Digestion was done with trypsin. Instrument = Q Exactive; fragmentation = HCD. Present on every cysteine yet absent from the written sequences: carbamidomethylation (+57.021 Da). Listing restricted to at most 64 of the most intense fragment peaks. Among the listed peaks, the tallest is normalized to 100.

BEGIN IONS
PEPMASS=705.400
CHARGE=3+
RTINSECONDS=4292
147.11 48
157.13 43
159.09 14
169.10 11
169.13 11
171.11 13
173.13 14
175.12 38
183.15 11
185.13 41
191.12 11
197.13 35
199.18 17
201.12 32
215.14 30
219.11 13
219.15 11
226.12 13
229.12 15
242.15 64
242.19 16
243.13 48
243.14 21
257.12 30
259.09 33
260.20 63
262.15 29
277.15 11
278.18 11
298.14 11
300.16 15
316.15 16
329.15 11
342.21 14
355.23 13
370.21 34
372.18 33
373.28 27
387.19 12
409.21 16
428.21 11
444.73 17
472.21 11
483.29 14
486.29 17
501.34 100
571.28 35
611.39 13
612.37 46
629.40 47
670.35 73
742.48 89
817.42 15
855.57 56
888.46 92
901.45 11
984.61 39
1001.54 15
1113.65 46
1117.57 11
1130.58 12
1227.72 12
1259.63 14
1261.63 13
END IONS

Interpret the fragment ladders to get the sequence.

Taking the precursor at m/z 705.400 with its charge of 3+, we get a neutral mass of 2113.178 Da.

y series | from C-terminus | start H2O + H+ (19.018):
y1 147.11: +128.09 = K
y2 260.20: +113.09 = L/I
y3 373.28: +113.08 = L/I
y 501.34: +128.06 = a mass that would fit Q, or A + G
y 629.40: +128.06 = Q
y 742.48: +113.08 = L/I
y 855.57: +113.09 = L/I
y 984.61: +129.04 = E
y 1113.65: +129.04 = E
From the final y ion to the whole peptide (MH+): 1000.54 = an unread stretch

b ions: N-terminus first, starting mass one proton (1.007):
b2 243.14: +242.13 = a mass that would fit E + L/I, or K + N
b4 472.21: +229.07 = a mass that would fit D + N
b5 571.28: +99.07 = V
b6 670.35: +99.07 = V
b7 817.42: +147.07 = F
b8 888.46: +71.04 = A
b9 1001.54: +113.08 = L/I
b10 1130.58: +129.04 = E
b11 1259.63: +129.05 = E

What the steps support is (242.13 Da)(229.07 Da)VVFALEELLQ(128.06 Da)LLK; they leave the rest open. L is written for L/I.

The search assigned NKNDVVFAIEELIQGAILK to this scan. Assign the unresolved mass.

The gap of 242.13 is NK, calculated 242.138.
The gap of 229.07 is ND, calculated 229.070.
The gap of 128.06 is GA, calculated 128.059.
The peptide's calculated mass is 2113.178 Da.

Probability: 99%
Peaks accounted for:
| m/z | ion |
|---|---|
| 147.11 | y1 |
| 260.20 | y2 |
| 373.28 | y3 |
| 501.34 | y5 |
| 629.40 | y6 |
| 742.48 | y7 |
| 855.57 | y8 |
| 984.61 | y9 |
| 1113.65 | y10 |
| 243.14 | b2 |
| 472.21 | b4 |
| 571.28 | b5 |
| 670.35 | b6 |
| 817.42 | b7 |
| 409.21 | b7++ |
| 888.46 | b8 |
| 444.73 | b8++ |
| 1001.54 | b9 |
| 1130.58 | b10 |
| 1259.63 | b11 |
| 242.19 | y2-H2O |
| 612.37 | y6-NH3 |
| 226.12 | b2-NH3 |
| 157.13 | internal-AI-CO |
| 185.13 | internal-AI |
| 191.12 | internal-FA-CO |
| 215.14 | internal-IE-CO |
| 219.11 | internal-FA |
| 242.15 | internal-IQ |
| 243.13 | internal-IE |
| 257.12 | internal-QGA |
| 259.09 | internal-EE |
| 329.15 | internal-NDV |
| 355.23 | internal-LIQ |
| 370.21 | internal-IQGA |
| 372.18 | internal-IEE |
| 428.21 | internal-NDVV |